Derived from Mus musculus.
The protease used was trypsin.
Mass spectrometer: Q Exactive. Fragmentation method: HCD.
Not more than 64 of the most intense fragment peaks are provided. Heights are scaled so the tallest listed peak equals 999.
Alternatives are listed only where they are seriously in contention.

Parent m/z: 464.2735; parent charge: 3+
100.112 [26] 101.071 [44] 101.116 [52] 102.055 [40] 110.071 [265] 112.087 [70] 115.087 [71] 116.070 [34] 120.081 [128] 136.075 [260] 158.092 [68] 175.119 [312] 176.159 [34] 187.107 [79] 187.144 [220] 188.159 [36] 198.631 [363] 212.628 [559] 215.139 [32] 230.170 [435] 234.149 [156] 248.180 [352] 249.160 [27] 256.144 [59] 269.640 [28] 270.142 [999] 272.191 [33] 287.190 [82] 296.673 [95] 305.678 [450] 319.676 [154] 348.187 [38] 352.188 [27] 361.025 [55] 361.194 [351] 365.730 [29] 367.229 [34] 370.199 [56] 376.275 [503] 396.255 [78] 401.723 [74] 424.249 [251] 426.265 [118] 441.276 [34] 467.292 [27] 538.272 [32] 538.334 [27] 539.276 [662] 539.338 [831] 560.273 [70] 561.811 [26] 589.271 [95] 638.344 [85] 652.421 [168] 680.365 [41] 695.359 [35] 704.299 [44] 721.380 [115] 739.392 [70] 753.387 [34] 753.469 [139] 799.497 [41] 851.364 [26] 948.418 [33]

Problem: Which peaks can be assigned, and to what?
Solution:
* 376.275 = y1 +K(tmt)
* 539.338 = y2 +Y
* 652.421 = y3 +I
* 753.469 = y4 +T
* 287.190 = b1 +(tmt)-G
* 424.249 = b2 +H
* 212.628 = b2++
* 539.276 = b3 +D
* 270.142 = b3++
* 638.344 = b4 +V
* 319.676 = b4++
* 739.392 = b5 +T
* 370.199 = b5++
* 721.380 = b5-H2O
* 361.194 = b5-H2O++
* 396.255 = a2
* 187.144 = int. TI-CO
* 215.139 = int. TI
* 110.071 = imm. H
* 136.075 = imm. Y
* 230.170 = intact tag

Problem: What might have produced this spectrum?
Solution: (tmt)-GHDVTIYK(tmt)
Chance of being right: 0.99
Competing matches: none in contention

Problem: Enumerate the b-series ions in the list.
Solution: b1, b2, b3, b4 and b5.

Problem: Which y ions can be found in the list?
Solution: y1, y2, y3 and y4.

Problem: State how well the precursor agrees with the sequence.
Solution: The calculated m/z equals 464.2747; accordingly, the error equals -2.5 ppm.

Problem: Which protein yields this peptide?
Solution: V-type immunoglobulin domain-containing suppressor of T-cell activation (Vsir, Q9D659), residues 63 to 70.